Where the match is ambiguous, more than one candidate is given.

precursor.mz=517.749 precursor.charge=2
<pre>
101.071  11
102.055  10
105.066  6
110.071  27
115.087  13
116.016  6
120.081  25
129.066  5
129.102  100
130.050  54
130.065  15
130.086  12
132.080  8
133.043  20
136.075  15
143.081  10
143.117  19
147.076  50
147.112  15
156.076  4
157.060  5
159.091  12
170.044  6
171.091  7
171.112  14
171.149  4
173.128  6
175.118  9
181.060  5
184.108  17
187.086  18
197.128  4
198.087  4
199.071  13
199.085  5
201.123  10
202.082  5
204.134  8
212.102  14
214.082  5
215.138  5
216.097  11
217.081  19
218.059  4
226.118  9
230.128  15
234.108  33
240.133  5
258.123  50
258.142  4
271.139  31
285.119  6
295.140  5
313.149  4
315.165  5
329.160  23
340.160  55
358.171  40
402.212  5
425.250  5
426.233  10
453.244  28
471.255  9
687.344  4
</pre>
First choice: (+57.02)-VNSILGC(+57.02)SQ
Probability: 0.75
Other possibilities: none of these (confidence 0.25)
Fragment ions: 147.076 (y(1)) | 234.108 (y(2)) | 271.139 (b(2)) | 358.171 (b(3)) | 471.255 (b(4)) | 129.066 (y(1)-H2O) | 130.050 (y(1)-NH3) | 216.097 (y(2)-H2O) | 217.081 (y(2)-NH3) | 340.160 (b(3)-H2O) | 453.244 (b(4)-H2O) | 129.102 (a(1)) | 143.117 (int LG-CO) | 171.112 (int LG) | 173.128 (int SI-CO) | 201.123 (int SI) | 202.082 (int NS) | 218.059 (int GC(+57.02)) | 315.165 (int NSI) | 101.071 (imm Q) | 133.043 (imm C(cam))

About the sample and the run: Species sampled: Rattus norvegicus. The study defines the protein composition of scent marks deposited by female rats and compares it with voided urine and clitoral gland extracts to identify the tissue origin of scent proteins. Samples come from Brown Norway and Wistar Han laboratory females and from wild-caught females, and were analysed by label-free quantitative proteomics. Sample conditions: method: nanoLC-MS/MS, data-dependent acquisition, label-free. Proteolysis was carried out with trypsin.